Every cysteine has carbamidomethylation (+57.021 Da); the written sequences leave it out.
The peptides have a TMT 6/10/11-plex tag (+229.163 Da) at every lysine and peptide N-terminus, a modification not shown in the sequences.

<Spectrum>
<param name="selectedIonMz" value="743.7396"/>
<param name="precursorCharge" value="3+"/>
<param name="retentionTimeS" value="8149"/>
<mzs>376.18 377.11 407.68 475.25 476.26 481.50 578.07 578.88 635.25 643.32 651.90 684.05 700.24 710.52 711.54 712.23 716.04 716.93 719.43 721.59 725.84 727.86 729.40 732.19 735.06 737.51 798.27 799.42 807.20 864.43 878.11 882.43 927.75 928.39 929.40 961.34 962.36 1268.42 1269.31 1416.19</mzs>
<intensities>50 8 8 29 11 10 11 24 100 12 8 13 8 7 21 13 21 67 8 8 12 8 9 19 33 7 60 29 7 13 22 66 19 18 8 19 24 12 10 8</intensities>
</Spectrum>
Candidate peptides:
1. ISNVTPADAGIYYCVK 0.90
Mods: only the fixed ones; Elemental formula: C95[13C]8H163N21[15N]2O29S; Calculated monoisotopic mass: 2228.1917 Da; Share of listed intensity explained: 44%; Bonds covered: 7 of 15; From protein: Tyrosine-protein phosphatase non-receptor type substrate 1 (Sirpa, P97797); Taxon: Mus musculus; Neutral mass: 2228.197 Da; Residues the ladder does not order: I1-V4, T5-G10
Annotated peaks: y1 (376.18), y1 13C (377.11), y2 (475.25), y2 13C (476.26), b10²⁺ (578.07), y3 (635.25), b4 (643.32), y4 (798.27), y4 13C (799.42), b14²⁺ (878.11), b15²⁺ (927.75), y5 (961.34)

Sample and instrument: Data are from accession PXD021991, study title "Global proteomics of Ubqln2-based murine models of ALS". Species listed for the study: Homo sapiens and Mus musculus. The study asks how loss or mutation of the proteasome shuttle UBQLN2, linked to familial ALS/FTD, changes the proteome of mouse neural tissue. This dataset is one TMT10-plex of hippocampus from Ubqln2 knockout and wild-type littermate male mice. It was split into 12 high-pH reversed-phase fractions, each analysed by SPS-MS3. The sample: material: hippocampus; tmt channels: Ubqln2 knockout and wild type littermates mixed; method: TMT10-plex SPS-MS3, Orbitrap Fusion; fraction: 12. For digestion, trypsin was used. Fragmentation | CID. Fragment m/z values are accurate only to about 0.5.